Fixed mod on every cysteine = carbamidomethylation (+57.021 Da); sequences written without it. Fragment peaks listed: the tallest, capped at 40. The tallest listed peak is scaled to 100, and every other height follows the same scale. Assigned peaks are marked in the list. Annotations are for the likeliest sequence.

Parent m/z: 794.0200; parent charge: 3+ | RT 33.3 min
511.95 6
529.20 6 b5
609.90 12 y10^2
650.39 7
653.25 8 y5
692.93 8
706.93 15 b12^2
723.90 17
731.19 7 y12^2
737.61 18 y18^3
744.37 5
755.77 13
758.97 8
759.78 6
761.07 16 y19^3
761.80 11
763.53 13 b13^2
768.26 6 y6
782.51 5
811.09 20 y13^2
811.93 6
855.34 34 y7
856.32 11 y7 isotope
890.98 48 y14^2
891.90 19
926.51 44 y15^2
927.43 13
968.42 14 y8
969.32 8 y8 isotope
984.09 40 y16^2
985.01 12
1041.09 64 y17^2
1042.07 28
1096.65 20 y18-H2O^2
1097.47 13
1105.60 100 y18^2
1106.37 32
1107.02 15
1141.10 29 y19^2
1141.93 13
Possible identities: {"VAENDACCIEHIISDETFEK": "almost certain, 99%"}
Mods: only the fixed ones
Elemental formula: C99H154N26O38S2
Calculated monoisotopic mass: 2379.0359 Da
Mass error: +1.0 ppm
Share of listed intensity explained: 69%
Bond coverage: 13 of 19
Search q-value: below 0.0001
Measured neutral mass: 2379.038 Da

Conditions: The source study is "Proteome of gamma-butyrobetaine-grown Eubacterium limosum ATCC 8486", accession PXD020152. Sample species: Eubacterium limosum. Recorded for this sample: strain: ATCC 8486; genome: CP019962.1; material: cells; treatment: gamma-butyrobetaine as growth substrate; dose: 50 mM; medium: defined anaerobic low salt medium. The proteins underwent trypsin digestion. Instrument for these spectra: Orbitrap Fusion. MS2 resolution: low (0.5 m/z tolerance).